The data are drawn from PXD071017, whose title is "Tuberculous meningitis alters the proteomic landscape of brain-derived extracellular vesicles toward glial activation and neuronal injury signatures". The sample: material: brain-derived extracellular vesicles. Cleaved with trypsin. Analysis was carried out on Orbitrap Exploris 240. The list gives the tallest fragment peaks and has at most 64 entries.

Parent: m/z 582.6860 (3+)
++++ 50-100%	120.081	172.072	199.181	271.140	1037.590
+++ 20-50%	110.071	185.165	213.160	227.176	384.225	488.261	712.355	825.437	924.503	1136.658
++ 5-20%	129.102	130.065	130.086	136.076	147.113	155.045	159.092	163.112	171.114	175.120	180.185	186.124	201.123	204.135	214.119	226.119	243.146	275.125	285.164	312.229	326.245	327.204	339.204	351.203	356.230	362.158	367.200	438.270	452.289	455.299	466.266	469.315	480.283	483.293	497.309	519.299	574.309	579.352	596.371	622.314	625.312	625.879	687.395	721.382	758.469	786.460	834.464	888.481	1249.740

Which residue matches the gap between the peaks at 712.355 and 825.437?
Delta = 113.082; match: leucine or isoleucine (L/I) (residue mass 113.084).

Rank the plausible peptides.
LLGNVLVIVLSHHFGK
Estimated probability: 99%

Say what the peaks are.
- 147.113: y1
- 204.135: y2
- 351.203: y3
- 488.261: y4
- 712.355: y6
- 825.437: y7
- 924.503: y8
- 1037.590: y9
- 519.299: y9++
- 1136.658: y10
- 1249.740: y11
- 227.176: b2
- 497.309: b5
- 129.102: y1-H2O
- 130.086: y1-NH3
- 186.124: y2-H2O
- 480.283: b5-NH3
- 199.181: a2
- 469.315: a5
- 171.114: int(LG)
- 172.072: int(GN)
- 185.165: int(VL-CO)
- 201.123: int(LS)
- 213.160: int(VL)
- 214.119: int(NV)
- 271.140: int(GNV)
- 275.125: int(HH)
- 312.229: int(VLV)
- 326.245: int(LVI)
- 327.204: int(NVL)
- 362.158: int(SHH)
- 384.225: int(LGNV)
- 110.071: imm H
- 120.081: imm F

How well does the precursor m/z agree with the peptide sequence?
Compared with the calculated m/z (582.6857), the error amounts to +0.5 ppm.

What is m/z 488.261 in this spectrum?
At m/z 488.261 the ion is y4, which denotes the last 4 residues (HFGK), charge 1+.

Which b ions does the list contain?
b2 and b5.